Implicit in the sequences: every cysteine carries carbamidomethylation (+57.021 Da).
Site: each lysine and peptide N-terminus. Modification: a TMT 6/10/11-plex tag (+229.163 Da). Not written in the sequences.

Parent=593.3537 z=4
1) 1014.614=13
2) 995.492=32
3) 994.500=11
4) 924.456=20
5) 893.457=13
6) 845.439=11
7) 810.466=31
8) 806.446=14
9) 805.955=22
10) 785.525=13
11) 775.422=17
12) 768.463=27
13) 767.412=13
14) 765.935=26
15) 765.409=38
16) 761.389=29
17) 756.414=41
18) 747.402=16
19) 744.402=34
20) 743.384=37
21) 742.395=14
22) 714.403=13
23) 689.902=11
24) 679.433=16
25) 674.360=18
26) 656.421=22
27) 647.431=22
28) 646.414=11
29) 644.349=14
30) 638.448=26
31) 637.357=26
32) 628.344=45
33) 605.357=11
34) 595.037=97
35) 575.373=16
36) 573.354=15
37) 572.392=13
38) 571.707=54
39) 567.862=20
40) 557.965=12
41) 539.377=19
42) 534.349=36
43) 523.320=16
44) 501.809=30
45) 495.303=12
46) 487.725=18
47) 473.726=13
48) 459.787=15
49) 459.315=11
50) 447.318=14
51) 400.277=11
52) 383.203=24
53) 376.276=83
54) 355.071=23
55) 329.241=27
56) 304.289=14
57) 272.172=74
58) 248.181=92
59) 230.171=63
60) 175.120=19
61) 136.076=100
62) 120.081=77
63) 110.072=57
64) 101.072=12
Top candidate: TGDKYTATSQVLLSAK
Assignment confidence: 90%
Close rivals: n/a
Monoisotopic mass: 2369.3775 Da | Mass error: +3.5 ppm | Explained intensity: 23% | Observed mass: 2369.386 Da | Order taken from the database: T1-Q10
What each peak is:
- 376.28: y1
- 447.32: y2
- 534.35: y3
- 647.43: y4
- 756.41: b10²⁺
- 805.96: b11²⁺
- 747.40: b10-H2O²⁺
- 101.07: Imm-Q
- 136.08: Imm-Y
- 230.17: intact tag
Probable second peptide in the scan: VPIVFTQHGVAEPR (3+, m/z 593.68): y1 175.12, y2 272.17, b3 539.38, y6 628.34, b4 638.45, y7 765.41

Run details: Sample origin: Rattus norvegicus. Experimental condition: material: adenohypophysis; multiplexed conditions: negative control and GnRH (gonadorelin) treated. Cleaved with trypsin. MS instrument: Q Exactive HF | fragmentation: HCD.